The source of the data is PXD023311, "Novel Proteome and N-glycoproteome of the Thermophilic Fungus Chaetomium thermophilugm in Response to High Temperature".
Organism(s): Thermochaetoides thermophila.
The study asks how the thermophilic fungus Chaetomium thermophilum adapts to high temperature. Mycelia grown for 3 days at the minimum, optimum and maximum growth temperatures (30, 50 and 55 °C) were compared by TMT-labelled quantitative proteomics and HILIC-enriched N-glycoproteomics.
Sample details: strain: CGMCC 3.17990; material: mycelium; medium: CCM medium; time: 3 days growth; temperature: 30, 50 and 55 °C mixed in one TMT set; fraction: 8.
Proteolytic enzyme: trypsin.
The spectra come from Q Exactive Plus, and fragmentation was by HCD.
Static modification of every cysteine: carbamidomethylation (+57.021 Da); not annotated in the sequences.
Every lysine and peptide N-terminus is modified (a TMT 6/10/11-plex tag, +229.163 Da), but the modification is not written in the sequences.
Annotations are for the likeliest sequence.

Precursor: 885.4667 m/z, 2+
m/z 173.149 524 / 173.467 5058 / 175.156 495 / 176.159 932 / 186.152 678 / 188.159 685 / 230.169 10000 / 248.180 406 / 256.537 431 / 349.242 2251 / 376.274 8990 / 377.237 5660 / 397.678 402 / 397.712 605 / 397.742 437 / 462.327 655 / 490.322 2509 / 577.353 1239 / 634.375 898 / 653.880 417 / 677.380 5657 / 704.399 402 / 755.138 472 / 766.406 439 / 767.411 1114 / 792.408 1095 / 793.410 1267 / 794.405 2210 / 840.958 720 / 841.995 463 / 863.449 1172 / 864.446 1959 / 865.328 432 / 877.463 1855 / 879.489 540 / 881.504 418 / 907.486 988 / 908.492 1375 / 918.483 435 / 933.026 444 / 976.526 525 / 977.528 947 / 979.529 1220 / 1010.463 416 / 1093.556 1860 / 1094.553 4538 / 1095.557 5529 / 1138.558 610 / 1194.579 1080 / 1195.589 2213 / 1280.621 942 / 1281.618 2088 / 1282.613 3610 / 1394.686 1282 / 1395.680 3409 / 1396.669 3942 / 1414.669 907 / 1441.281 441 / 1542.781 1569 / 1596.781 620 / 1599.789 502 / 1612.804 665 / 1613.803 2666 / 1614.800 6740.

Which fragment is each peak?
230.17 intact tag, 349.24 a1, 376.27 y1, 377.24 b1, 462.33 a2, 490.32 b2, 577.35 b3, 634.38 b4, 677.38 y3, 766.41 a5, 792.41 y4, 794.41 b5, 863.45 y5, 879.49 a6, 907.49 b6, 976.53 y6, 1093.56 b8, 1280.62 y9

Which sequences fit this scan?
1. FLSGCIADWDK (confidence 0.99)